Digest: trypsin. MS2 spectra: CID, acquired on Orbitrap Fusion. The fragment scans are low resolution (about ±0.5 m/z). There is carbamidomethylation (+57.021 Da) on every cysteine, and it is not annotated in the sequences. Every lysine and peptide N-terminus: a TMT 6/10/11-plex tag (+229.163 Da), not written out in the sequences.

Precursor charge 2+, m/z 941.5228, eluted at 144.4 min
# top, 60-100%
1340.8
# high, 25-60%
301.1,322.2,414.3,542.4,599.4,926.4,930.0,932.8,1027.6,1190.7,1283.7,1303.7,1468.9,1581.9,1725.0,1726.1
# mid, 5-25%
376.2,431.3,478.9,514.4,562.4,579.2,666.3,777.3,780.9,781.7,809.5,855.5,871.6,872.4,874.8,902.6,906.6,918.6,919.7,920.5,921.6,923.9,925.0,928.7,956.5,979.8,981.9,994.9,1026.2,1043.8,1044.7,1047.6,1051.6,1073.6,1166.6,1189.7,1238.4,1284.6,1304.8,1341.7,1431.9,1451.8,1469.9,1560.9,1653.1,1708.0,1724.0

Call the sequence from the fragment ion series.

The precursor ion at m/z 941.5228 carries charge 2+, so its neutral mass is 1881.031 Da.

Series: y; read from: C-terminus; start: water plus a proton (19.018):
y2 322.2: +303.2 = perhaps F + R, or M(+15.99) + R (order unknown)
y4 579.2: +257.0 = perhaps A + W, or C(+57.02) + P, or E + Q, or R + T (order unknown)
y6 855.5: +276.3 = perhaps E + F, or E + M(+15.99), or L/I + Y (order unknown)
y7 926.4: +70.9 = A
y8 1073.6: +147.2 = F
y10 1283.7: +210.1 = perhaps L/I + P (order unknown)
y11 1340.8: +57.1 = G
y12 1468.9: +128.1 = Q
y13 1581.9: +113.0 = L/I
Step from the last y ion to MH+: 300.1 = A with the terminal +229.16

Reading the b ions from the N-terminus, with a proton (1.007) as the start:
b1 301.1: +300.1 = A with the terminal +229.16
b2 414.3: +113.2 = L/I
b3 542.4: +128.1 = Q
b4 599.4: +57.0 = G
b6 809.5: +210.1 = perhaps L/I + P (order unknown)
b7 956.5: +147.0 = F
b8 1027.6: +71.1 = A
b9 1190.7: +163.1 = Y
b10 1303.7: +113.0 = L/I
b11 1431.9: +128.2 = Q
b12 1560.9: +129.0 = E
b13 1708.0: +147.1 = F
Remaining mass between the last b ion and MH+ - H2O: 156.0 = R

Result: ALQG[210.1 Da]FAYLQEFR, incomplete where a mass is shown. I and L are not distinguished.

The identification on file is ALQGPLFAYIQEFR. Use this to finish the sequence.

210.1 = PL (calculated 210.137)
Calculated mass 1881.035 Da; observed 1881.031 Da.

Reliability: 99%
Fragment ions: y2 322.2, y4 579.2, y6 855.5, y7 926.4, y8 1073.6, y10 1283.7, y11 1340.8, y12 1468.9, y13 1581.9, b1 301.1, b2 414.3, b3 542.4, b4 599.4, b6 809.5, b7 956.5, b8 1027.6, b9 1190.7, b10 1303.7, b11 1431.9, b12 1560.9, b13 1708.0, y12-NH3 1451.8, a3 514.4, parent-H2O²⁺ 932.8, y10 iso1 1284.6, b10 iso1 1304.8, y11 iso1 1341.7, y12 iso1 1469.9